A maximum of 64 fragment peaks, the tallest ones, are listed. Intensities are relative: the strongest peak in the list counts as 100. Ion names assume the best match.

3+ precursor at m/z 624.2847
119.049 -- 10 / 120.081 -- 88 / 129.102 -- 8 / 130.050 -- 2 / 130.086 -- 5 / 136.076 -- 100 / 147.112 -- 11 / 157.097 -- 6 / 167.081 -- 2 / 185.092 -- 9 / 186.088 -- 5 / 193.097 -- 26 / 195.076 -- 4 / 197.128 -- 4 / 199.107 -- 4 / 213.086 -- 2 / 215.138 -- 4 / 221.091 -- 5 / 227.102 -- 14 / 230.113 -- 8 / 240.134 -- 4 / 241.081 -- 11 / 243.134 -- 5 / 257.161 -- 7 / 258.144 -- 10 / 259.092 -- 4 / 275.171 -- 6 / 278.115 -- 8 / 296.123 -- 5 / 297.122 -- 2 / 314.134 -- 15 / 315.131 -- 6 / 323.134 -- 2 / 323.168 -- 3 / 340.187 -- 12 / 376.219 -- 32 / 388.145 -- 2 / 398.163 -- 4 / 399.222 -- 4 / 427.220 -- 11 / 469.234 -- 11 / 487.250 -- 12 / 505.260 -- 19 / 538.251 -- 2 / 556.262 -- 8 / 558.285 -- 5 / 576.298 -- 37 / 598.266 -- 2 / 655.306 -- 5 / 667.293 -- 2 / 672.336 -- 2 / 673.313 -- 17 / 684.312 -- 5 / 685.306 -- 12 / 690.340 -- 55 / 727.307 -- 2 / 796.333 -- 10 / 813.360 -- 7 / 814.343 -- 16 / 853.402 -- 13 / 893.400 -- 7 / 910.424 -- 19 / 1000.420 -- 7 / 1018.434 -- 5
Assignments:
- immonium F, 120.081
- y1-H2O, 129.102
- y1-NH3, 130.086
- immonium Y, 136.076
- y1, 147.112
- a2, 157.097
- b2-H2O, 167.081
- b2, 185.092
- internal-NA, 186.088
- internal-GY-CO, 193.097
- internal-PE-CO, 199.107
- internal-EL-CO, 215.138
- internal-GY, 221.091
- internal-PE, 227.102
- internal-TQ, 230.113
- internal-Q(deam)E-H2O, 241.081
- internal-EL, 243.134
- y2-H2O, 257.161
- y2-NH3, 258.144
- internal-Q(deam)E, 259.092
- y2, 275.171
- internal-YN, 278.115
- b3-H2O, 296.123
- b3, 314.134
- internal-NAE, 315.131
- internal-PEL, 340.187
- y3, 376.219
- a4, 399.222
- b4, 427.220
- y4-H2O, 487.250
- y4, 505.260
- b5-H2O, 538.251
- b5, 556.262
- y5-H2O, 558.285
- y5, 576.298
- internal-PELQ(deam)E, 598.266
- b6-H2O, 667.293
- y6-H2O, 672.336
- y6-NH3, 673.313
- b6, 685.306
- y6, 690.340
- b7-H2O, 796.333
- b7, 814.343
- y7, 853.402
- y8-NH3, 893.400
- y8, 910.424
- b9-H2O, 1000.420
- b9, 1018.434
Best match: SPELQ(deam)EEFGYNAETQK - confident
PTMs: deamidation on Q5; Chemical formula: C81H119N19O32; Theoretical neutral mass: 1869.8269 Da; Mass error: +2.9 ppm; Source protein: Arfaptin-2 (ARFIP2, P53365); Location: 175-190; Neutral mass: 1869.832 Da

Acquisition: The analysed material came from Homo sapiens. The proteins had been digested by trypsin. Fragmentation was done with HCD.